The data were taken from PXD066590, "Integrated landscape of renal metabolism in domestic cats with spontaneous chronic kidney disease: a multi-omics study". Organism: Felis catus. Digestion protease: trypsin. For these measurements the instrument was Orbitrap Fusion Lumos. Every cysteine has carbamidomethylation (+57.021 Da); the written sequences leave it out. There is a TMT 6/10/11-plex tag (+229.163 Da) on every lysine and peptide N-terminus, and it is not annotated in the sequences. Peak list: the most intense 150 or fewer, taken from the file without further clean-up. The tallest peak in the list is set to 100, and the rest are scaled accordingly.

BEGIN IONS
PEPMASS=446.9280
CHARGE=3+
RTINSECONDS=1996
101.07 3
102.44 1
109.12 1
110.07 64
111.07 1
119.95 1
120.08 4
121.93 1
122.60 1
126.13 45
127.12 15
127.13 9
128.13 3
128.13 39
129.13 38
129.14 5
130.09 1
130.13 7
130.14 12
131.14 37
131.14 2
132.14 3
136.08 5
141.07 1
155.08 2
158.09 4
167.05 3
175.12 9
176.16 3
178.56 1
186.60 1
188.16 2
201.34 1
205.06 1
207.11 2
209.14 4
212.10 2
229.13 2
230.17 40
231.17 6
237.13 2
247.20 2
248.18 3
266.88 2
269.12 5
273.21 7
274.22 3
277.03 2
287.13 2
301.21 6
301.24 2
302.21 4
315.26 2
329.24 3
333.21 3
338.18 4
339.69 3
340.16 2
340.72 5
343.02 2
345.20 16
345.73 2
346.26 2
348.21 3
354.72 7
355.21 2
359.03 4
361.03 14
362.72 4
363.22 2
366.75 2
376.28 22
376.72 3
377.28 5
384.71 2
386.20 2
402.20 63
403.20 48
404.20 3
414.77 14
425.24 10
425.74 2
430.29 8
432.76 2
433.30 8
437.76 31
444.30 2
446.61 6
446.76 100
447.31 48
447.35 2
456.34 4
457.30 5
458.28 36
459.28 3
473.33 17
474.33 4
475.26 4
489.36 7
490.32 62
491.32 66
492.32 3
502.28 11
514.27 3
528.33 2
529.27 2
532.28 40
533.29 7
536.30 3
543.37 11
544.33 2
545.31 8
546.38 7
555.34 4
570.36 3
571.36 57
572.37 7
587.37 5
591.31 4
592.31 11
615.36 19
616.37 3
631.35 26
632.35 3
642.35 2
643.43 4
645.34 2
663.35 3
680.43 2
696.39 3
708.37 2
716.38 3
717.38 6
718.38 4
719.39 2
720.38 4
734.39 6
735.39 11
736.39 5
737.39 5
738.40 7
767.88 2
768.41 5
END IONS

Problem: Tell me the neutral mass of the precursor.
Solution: From (m/z − 1.00728) × 3 we get 1337.762 Da.

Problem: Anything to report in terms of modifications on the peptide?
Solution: No.

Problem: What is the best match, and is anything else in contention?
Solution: DLLHVGTQAR, secure

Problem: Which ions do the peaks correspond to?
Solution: y_1+ (175.12); y_4+ (475.26); y_5+ (532.28); y_6+ (631.35); y_7+ (768.41); y_7++ (384.71); b_1+ (345.20); b_2+ (458.28); b_3+ (571.36); b_4++ (354.72); b_6++ (432.76); y_1-NH3+ (158.09); y_2-NH3+ (229.13); y_5-H2O+ (514.27); a_2+ (430.29); a_3+ (543.37); int GTQ-H2O (269.12); int GTQ (287.13); int VGTQ (386.20); imm. Q (101.07); imm. H (110.07); tag ion (230.17); tag reporter (126.13); tag reporter (127.12); tag reporter (127.13); tag reporter (128.13); tag reporter (128.13); tag reporter (129.13); tag reporter (129.14); tag reporter (130.13); tag reporter (130.14); tag reporter (131.14); tag reporter (131.14); imm. H isotope (111.07); tag reporter isotope (132.14); tag ion isotope (231.17); b_4++ isotope (355.21); b_2+ isotope (459.28); y_5+ isotope (533.29); b_3+ isotope (572.37); y_6+ isotope (632.35)

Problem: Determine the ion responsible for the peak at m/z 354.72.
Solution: m/z 354.72 represents b_4++, namely the first 4 residues (DLLH), charge 2+.

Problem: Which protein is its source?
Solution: 5-oxoprolinase, ATP-hydrolysing (OPLAH, A0ABI7VT47), residues 225 to 234.